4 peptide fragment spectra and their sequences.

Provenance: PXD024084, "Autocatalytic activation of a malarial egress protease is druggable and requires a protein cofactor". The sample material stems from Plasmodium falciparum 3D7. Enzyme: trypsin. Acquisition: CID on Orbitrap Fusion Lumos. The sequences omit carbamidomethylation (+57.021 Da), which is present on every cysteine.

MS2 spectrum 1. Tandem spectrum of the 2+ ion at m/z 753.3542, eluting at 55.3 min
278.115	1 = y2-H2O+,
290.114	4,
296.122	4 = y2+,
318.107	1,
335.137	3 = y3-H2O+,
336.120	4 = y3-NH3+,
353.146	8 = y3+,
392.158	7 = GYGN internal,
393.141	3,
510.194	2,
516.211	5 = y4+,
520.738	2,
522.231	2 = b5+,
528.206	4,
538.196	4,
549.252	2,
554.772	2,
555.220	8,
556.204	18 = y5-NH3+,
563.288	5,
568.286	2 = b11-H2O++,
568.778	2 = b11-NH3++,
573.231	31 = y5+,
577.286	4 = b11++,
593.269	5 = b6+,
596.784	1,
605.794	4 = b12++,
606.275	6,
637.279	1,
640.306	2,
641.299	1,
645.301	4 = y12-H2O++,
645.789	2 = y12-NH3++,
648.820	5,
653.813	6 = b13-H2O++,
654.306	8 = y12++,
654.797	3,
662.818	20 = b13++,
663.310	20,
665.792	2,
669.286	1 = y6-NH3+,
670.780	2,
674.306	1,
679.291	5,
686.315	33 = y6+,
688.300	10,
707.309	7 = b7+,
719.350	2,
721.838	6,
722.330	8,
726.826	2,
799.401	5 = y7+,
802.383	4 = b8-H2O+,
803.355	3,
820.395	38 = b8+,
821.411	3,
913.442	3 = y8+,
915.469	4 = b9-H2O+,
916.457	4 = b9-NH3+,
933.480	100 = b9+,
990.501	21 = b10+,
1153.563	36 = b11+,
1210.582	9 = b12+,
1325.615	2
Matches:
#1 TPDHAANIIGYGNY [near certain]
Intensity explained: 77%
Protein match: Serine-repeat antigen protein 6 (SERA6, Q9TY96)

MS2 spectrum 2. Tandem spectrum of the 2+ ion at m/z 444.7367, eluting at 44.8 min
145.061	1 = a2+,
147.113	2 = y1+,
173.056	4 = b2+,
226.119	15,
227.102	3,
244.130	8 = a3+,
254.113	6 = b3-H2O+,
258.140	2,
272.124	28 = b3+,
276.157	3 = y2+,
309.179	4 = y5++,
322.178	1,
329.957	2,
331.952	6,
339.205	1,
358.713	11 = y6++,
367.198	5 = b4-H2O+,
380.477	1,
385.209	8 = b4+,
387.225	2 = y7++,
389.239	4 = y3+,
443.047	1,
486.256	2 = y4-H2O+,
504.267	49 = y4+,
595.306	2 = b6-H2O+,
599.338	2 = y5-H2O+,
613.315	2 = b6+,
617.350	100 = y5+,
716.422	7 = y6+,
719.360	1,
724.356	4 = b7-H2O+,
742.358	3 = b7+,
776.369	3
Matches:
#1 N(deam)GVIDLEK [near certain]
Intensity explained: 88%
Protein match: Serine-repeat antigen protein 6 (SERA6, Q9TY96)

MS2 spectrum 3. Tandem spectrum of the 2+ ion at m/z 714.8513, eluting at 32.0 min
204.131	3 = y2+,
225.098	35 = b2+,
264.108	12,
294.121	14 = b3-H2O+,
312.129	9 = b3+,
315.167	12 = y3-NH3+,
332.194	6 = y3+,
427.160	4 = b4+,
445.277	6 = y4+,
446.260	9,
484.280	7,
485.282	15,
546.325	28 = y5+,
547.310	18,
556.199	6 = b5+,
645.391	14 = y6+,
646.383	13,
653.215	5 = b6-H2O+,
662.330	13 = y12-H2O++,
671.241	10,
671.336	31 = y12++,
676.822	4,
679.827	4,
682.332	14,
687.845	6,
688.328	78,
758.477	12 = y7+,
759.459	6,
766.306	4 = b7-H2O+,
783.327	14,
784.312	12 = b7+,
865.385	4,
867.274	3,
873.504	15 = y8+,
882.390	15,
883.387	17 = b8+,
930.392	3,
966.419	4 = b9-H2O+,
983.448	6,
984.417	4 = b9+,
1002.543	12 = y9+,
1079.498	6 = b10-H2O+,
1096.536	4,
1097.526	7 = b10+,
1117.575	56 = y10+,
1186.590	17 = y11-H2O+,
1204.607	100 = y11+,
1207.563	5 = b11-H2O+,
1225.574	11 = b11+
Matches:
#1 SHSDEN(deam)IVTLQGK [very likely]
Intensity explained: 66%
Protein match: Serine-repeat antigen protein 6 (SERA6, Q9TY96)

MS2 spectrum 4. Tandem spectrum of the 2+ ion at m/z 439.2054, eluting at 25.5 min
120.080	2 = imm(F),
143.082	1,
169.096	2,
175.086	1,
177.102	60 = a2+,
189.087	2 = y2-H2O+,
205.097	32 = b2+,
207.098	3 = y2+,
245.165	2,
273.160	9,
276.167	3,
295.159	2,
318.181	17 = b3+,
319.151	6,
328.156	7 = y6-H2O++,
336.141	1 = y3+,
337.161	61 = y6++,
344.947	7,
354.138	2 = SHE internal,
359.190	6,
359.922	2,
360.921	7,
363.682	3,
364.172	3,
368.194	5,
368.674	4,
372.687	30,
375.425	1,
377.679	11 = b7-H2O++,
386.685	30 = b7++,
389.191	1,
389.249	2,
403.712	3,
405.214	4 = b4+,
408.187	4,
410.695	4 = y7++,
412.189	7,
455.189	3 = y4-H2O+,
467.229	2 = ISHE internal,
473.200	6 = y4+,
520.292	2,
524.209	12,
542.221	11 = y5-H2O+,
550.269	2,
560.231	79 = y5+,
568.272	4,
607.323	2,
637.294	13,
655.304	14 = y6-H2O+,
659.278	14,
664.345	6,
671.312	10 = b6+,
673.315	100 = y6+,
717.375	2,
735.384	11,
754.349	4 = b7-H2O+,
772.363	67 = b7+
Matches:
#1 GFISHETS [near certain]
Intensity explained: 75%
Protein match: Serine-repeat antigen protein 6 (SERA6, Q9TY96)